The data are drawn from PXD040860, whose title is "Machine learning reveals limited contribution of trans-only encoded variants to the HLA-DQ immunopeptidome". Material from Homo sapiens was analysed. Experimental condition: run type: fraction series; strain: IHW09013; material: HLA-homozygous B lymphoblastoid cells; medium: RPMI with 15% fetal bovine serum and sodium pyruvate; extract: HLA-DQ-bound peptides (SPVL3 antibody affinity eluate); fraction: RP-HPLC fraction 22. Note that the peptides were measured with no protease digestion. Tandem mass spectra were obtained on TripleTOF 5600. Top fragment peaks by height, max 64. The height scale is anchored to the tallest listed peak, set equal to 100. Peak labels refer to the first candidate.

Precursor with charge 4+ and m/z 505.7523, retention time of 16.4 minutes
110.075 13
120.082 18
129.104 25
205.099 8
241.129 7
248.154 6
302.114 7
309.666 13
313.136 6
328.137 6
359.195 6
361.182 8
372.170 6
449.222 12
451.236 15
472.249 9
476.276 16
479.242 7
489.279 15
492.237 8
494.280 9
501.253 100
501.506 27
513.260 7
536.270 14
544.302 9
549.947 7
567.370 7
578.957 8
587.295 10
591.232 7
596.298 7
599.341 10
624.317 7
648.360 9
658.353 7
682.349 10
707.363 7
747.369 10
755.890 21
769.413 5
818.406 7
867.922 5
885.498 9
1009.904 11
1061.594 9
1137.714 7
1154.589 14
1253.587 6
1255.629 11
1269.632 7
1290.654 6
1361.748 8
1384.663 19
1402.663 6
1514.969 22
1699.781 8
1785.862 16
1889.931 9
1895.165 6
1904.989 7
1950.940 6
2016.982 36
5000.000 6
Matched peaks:
361.18: y3
489.28: y4
309.67: y5 2+
747.37: y6
818.41: y7
682.35: y11 2+
755.89: y12 2+
549.95: y13 3+
867.92: y14 2+
578.96: y14 3+
1402.66: b12
472.25: y4-NH3
492.24: b5-H2O
536.27: b9-H2O 2+
1255.63: b11-H2O
1384.66: b12-H2O
501.25: prec-H2O 4+
501.51: prec-NH3 4+
372.17: int SHF
120.08: Imm-F
Proposed sequence: EGVSHFFRELAEEKREG, 99%
Mods: none | Formula: C88H134N26O29 | Matched intensity: 43% | Cleavages seen: 9 of 16 | From protein: Ferritin light chain (FTL, P02792) | Location: 46-62 | Taxon: Homo sapiens | Precursor neutral mass: 2018.980 Da